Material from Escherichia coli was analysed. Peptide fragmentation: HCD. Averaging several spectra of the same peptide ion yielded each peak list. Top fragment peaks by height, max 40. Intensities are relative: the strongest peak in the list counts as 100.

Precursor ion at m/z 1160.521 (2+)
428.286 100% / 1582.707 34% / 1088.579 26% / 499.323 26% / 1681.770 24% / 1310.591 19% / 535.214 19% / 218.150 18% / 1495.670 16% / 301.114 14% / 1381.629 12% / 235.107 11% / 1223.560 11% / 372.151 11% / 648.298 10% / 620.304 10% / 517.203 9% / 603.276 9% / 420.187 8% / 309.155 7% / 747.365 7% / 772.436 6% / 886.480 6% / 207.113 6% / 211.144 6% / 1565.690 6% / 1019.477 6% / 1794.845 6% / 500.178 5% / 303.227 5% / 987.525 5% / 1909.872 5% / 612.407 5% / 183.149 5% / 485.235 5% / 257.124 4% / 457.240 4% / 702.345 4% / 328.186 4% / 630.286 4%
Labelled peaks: {"y2 +AK": 218.150, "y4 +PL": 428.286, "y5 +A": 499.323, "y6 +L": 612.407, "b2 +YA": 235.107, "b4 +GQ": 420.187, "b5 +D": 535.214, "b6 +I": 648.298, "b7 +V": 747.365, "b10 +SNA": 1019.477, "b5-18": 517.203, "b6-18": 630.286, "a2": 207.113, "a6": 620.304, "internal PL-28": 183.149, "internal PL": 211.144, "internal AGQ": 257.124, "internal GQD": 301.114, "internal DIV": 328.186, "internal AGQD": 372.151}
Best candidate: YAGQDIVSNASCTT[Phospho]NCLAPLAK [0.35] / YAGQDIVSNASCT[Phospho]TNCLAPLAK [0.35] / YAGQDIVSNAS[Phospho]CTTNCLAPLAK [0.25]
The doubt is over which residue is modified.